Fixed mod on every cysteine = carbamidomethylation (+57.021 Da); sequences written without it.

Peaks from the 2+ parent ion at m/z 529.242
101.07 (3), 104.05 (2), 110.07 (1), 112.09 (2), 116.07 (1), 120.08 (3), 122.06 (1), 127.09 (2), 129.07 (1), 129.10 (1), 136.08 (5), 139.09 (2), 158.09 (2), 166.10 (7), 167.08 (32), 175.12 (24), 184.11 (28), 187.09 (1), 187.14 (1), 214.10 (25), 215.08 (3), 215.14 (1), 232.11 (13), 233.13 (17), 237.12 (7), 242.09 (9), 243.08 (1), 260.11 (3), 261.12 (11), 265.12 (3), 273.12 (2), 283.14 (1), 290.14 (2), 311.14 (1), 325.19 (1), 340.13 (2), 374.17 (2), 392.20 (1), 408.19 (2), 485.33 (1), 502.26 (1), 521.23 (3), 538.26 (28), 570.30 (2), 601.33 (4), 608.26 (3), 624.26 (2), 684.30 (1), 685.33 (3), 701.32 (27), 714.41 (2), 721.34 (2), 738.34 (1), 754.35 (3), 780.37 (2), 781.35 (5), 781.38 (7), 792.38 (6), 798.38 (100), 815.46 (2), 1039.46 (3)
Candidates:
* QMPYFTDR (firm)
PTMs: none; Formula: C47H68N12O14S; Theoretical neutral mass: 1056.4699 Da; Bond coverage: 5 of 7; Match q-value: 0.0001; Source protein: Unconventional myosin-If (MYO1F, O00160); Protein positions: 62-69; Precursor neutral mass: 1056.469 Da
Marked peaks: a1 101.07 | Imm-M 104.05 | Imm-R-NH3 112.09 | Imm-F 120.08 | Imm-Y 136.08 | y1-NH3 158.09 | y1 175.12 | a2 232.11 | b2-H2O 242.09 | b2-NH3 243.08 | b2 260.11 | y4-NH3(2+) 261.12 | y2-NH3 273.12 | internal YF-CO 283.14 | y2 290.14 | internal YF 311.14 | b3-NH3 340.13 | y3-NH3 374.17 | internal PYF 408.19 | y4-NH3 521.23 | y4 538.26 | internal PYFTD 624.26 | y5-NH3 684.30 | y5 701.32 | y6-H2O 780.37 | y6-NH3 781.35 | y6 798.38

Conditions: Species of origin: Homo sapiens. The sample: strain: peripheral blood mononuclear cells; material: whole cell lysate; extract: affinity pull-down on immobilised UNC0965 (biotinylated UNC0638). Proteolytic enzyme: trypsin. The instrument was Q Exactive. Charge deconvolution was applied to those fragments whose charge was readable.